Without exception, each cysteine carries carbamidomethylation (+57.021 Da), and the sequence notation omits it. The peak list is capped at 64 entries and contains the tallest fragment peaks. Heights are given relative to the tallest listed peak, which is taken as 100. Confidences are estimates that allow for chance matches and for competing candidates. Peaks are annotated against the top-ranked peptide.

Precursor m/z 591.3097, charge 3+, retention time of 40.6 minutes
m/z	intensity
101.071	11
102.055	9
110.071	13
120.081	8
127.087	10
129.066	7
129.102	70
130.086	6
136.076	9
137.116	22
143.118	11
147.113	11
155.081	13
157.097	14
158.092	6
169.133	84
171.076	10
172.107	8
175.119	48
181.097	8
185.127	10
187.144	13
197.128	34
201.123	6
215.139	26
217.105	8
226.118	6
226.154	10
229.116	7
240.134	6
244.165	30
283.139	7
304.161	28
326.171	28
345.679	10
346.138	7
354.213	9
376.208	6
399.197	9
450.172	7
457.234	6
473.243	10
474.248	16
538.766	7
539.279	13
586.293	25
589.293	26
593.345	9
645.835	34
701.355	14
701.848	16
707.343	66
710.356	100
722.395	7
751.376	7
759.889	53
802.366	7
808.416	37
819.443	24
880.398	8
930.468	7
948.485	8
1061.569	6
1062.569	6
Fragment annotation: 102.055 imm. E, 129.102 a2, 157.097 b2, 158.092 y1-NH3, 169.133 int VP-CO, 175.119 y1, 187.144 int IT-CO, 197.128 int VP, 201.123 int VE-CO, 215.139 int IT, 217.105 y3(2+), 226.154 a3, 229.116 int VE, 304.161 y2, 326.171 int PVE, 345.679 y5(2+), 474.248 y7(2+), 538.766 y8(2+), 539.279 y13(3+), 589.293 y9(2+), 645.835 y10(2+), 701.355 y11-H2O(2+), 701.848 y11-NH3(2+), 710.356 y11(2+), 751.376 y12-NH3(2+), 759.889 y12(2+), 802.366 y6-NH3, 808.416 y13(2+), 930.468 y7-NH3
Sequence: GVPVEITEKETREER [0.98]
Modified residues: none
Calculated monoisotopic mass: 1770.9112 Da
Precursor mass error: -2.2 ppm
Intensity explained: 64%
Bond coverage: 11 of 14
Source protein: Periostin (POSTN, Q15063)
Observed mass: 1770.907 Da
Residues whose order the peaks leave open: G1-V2, K9-E10, T11-R12

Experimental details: The specimen is from Homo sapiens. Conditions of this sample: material: breast tumour tissue (FFPE) spiked with super-SILAC mix. Tandem mass spectra were obtained by HCD.